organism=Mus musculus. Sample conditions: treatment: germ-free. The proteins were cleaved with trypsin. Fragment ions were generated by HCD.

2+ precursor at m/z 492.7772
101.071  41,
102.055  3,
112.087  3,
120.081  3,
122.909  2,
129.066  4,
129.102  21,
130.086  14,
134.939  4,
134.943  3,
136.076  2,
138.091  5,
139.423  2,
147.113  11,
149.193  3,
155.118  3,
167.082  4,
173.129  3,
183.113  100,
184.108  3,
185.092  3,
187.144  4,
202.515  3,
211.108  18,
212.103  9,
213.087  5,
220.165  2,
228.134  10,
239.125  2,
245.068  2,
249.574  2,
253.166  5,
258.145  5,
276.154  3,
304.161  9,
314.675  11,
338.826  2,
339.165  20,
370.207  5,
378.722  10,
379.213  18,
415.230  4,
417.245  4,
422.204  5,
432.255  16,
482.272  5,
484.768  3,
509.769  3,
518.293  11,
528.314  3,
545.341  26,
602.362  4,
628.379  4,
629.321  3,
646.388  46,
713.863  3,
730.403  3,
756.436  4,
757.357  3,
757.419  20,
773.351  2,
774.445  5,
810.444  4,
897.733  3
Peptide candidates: {"[-17.0265]-QVQTLREK": 0.99}
PTMs: cyclisation to pyroglutamate on the N-terminus
Theoretical neutral mass: 983.5400 Da
Bond coverage: 6 of 7
Protein: Unconventional myosin-Ia (Myo1a, O88329)
What each peak is:
mz,ion
101.07,immonium Q
102.06,immonium E
112.09,immonium R-NH3
129.10,y1-H2O
130.09,y1-NH3
147.11,y1
183.11,a2
211.11,b2
228.13,internal VQ
258.15,y2-H2O
276.15,y2
339.17,b3
378.72,y6-H2O++
379.21,y6-NH3++
415.23,y3-NH3
422.20,b4-H2O
432.26,y3
528.31,y4-NH3
545.34,y4
628.38,y5-H2O
646.39,y5
756.44,y6-H2O
757.42,y6-NH3
774.45,y6